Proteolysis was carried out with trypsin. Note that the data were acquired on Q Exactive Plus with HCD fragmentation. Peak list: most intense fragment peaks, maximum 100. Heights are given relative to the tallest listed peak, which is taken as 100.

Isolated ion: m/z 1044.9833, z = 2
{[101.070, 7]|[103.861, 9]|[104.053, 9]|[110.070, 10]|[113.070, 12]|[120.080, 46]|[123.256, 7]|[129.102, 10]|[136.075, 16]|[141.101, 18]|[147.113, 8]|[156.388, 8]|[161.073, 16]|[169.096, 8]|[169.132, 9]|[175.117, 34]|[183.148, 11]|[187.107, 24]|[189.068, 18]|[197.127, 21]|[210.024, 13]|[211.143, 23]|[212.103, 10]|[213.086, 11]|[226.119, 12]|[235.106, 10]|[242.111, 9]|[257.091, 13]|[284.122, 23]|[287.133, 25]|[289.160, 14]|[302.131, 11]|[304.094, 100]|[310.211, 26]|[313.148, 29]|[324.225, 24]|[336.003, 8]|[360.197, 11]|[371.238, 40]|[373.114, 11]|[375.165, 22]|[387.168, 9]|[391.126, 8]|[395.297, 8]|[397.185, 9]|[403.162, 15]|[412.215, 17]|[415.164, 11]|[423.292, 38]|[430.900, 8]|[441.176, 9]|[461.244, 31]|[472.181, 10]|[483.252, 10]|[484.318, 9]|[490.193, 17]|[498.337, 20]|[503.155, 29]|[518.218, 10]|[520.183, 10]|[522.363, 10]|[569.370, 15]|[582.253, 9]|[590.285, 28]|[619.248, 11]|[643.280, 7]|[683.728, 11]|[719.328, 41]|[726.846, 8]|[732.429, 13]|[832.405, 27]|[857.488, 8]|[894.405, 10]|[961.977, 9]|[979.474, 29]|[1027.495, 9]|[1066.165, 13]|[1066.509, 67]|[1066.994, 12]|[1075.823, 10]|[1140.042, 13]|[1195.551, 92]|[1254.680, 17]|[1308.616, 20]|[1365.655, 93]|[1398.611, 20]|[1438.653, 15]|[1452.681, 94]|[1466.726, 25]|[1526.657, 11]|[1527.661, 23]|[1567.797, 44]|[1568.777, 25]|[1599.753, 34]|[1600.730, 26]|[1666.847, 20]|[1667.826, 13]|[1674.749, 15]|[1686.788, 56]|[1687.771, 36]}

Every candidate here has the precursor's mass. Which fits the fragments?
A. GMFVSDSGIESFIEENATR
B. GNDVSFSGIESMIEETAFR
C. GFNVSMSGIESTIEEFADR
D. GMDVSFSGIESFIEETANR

Best fit: D
Count of matched b and y ions: 13 for A, 1 for B, 2 for C and 19 for D.

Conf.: high
Fragment ions: y(1) (175.117); y(2) (289.160); y(3) (360.197); y(4) (461.244); y(5) (590.285); y(6) (719.328); y(7) (832.405); y(8) (979.474); y(9) (1066.509); y(10) (1195.551); y(12) (1365.655); y(13) (1452.681); y(13)(2+) (726.846); y(14) (1599.753); y(15) (1686.788); b(2) (189.068); b(3) (304.094); b(4) (403.162); b(5) (490.193); b(5)-18 (472.181); b(6)-18 (619.248); a(2) (161.073); a(4) (375.165); internal VS-18 (169.096); internal VS (187.107); internal SF (235.106); internal DVS-18 (284.122); internal TAN (287.133); internal DVS (302.131); M immonium (104.053); F immonium (120.080)